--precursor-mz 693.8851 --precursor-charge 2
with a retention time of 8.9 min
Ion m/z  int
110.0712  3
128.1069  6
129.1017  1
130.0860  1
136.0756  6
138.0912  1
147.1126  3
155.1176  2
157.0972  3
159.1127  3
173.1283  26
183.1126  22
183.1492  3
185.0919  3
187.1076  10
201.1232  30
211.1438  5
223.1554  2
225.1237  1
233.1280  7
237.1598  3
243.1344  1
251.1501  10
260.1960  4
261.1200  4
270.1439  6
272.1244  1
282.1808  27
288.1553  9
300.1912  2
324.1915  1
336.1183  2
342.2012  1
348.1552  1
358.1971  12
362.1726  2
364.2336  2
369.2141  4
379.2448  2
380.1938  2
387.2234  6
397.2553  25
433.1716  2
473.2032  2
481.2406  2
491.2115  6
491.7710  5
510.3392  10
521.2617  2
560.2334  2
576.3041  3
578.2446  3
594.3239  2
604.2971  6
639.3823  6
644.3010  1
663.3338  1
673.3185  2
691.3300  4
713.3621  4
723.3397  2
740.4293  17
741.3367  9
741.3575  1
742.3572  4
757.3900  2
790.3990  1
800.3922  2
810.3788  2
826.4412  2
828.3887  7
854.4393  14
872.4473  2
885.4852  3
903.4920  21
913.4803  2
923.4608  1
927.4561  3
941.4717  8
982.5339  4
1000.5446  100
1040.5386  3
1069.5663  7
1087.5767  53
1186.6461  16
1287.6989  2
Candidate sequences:
1. VTVSPYTEIHLK: confident, 99%
Modifications: none
Error: +0.1 ppm
Explained intensity: 77%
Cleavages seen: 11 of 11
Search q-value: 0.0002
Measured neutral mass: 1385.756 Da
Marked peaks: 147.11 (y1 +K), 260.20 (y2 +L), 397.26 (y3 +H), 510.34 (y4 +I), 639.38 (y5 +E), 740.43 (y6 +T), 903.49 (y7 +Y), 1000.54 (y8 +P), 1087.58 (y9 +S), 1186.65 (y10 +V), 1287.70 (y11 +T), 201.12 (b2 +VT), 300.19 (b3 +V), 387.22 (b4 +S), 129.10 (y1-H2O), 130.09 (y1-NH3), 379.24 (y3-H2O), 885.49 (y7-H2O), 982.53 (y8-H2O), 491.77 (y8-H2O++), 1069.57 (y9-H2O), 183.11 (b2-H2O), 282.18 (b3-H2O), 369.21 (b4-H2O), 173.13 (a2), 157.10 (internal-SP-CO), 159.11 (internal-VS-CO), 185.09 (internal-SP), 187.11 (internal-VS), 223.16 (internal-IH-CO), 225.12 (internal-EI-H2O), 243.13 (internal-EI), 251.15 (internal-IH), 270.14 (internal-TVS-H2O), 288.16 (internal-TVS), 348.16 (internal-SPY), 362.17 (internal-PYT), 364.23 (internal-IHL), 380.19 (internal-EIH), 481.24 (internal-TEIH), 491.21 (internal-PYTE), 604.30 (internal-PYTEI), 741.36 (internal-PYTEIH), 110.07 (imm. H), 136.08 (imm. Y)

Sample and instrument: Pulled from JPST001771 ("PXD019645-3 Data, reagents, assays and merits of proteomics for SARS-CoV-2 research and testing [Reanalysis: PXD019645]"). The sample: material: cells. Peptides were generated by digestion with trypsin. Acquisition was done on Orbitrap Fusion Lumos.